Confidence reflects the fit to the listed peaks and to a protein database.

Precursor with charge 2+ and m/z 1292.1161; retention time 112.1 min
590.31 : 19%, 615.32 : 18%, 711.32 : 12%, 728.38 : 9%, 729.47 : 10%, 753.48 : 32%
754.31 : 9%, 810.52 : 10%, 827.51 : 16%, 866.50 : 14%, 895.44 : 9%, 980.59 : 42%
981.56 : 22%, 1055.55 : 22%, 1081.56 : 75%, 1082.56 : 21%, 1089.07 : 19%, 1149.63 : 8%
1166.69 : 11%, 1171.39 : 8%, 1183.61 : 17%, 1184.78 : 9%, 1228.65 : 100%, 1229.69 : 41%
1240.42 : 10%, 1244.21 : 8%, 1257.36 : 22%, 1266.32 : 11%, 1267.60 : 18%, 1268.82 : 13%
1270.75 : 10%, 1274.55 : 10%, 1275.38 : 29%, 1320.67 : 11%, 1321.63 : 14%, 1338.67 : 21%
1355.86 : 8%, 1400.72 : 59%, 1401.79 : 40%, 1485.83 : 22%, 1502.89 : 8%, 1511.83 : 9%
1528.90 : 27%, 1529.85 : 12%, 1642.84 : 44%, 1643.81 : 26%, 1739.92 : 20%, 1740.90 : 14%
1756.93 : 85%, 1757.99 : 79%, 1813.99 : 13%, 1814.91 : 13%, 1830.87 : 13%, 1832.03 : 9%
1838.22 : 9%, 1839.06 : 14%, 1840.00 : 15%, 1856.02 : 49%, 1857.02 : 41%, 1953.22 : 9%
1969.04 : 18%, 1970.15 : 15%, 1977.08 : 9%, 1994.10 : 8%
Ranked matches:
1. NEELEIVNNQTAFTNLYEQGEK [0.99]
Mods: none; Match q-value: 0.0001; Protein: Phosphoribosylformylglycinamidine synthase subunit PurQ (purQ, P65904); Order taken from the database: N1-E5, T11-A12, E18-K22
Matched peaks: 590.31 y5 | 615.32 b5 | 711.32 b6-NH3 | 728.38 b6 | 753.48 y6 | 754.31 y6 isotope | 810.52 b7-NH3 | 827.51 b7 | 866.50 y7 | 980.59 y8 | 981.56 y8 isotope | 1055.55 b9 | 1081.56 y9 | 1082.56 y9 isotope | 1166.69 b10-NH3 | 1183.61 b10 | 1184.78 b10 isotope | 1228.65 y10 | 1229.69 y10 isotope | 1267.60 b11-NH3 | 1338.67 b12-NH3 | 1355.86 b12 | 1400.72 y12 | 1401.79 y12 isotope | 1485.83 b13-NH3 | 1502.89 b13 | 1528.90 y13 | 1529.85 y13 isotope | 1642.84 y14 | 1643.81 y14 isotope | 1756.93 y15 | 1757.99 y15 isotope | 1813.99 b16-NH3 | 1814.91 b16-NH3 isotope | 1830.87 b16 | 1832.03 b16 isotope | 1856.02 y16 | 1857.02 y16 isotope | 1969.04 y17 | 1970.15 y17 isotope | 1977.08 b17-NH3 | 1994.10 b17

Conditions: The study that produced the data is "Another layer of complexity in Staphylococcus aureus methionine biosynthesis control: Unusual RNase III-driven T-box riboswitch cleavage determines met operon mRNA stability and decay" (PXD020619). Sample source (organism): Staphylococcus aureus subsp. aureus str. Newman. The sample was digested using trypsin. Fragmentation: CID. Fragment tolerance: 0.5 m/z.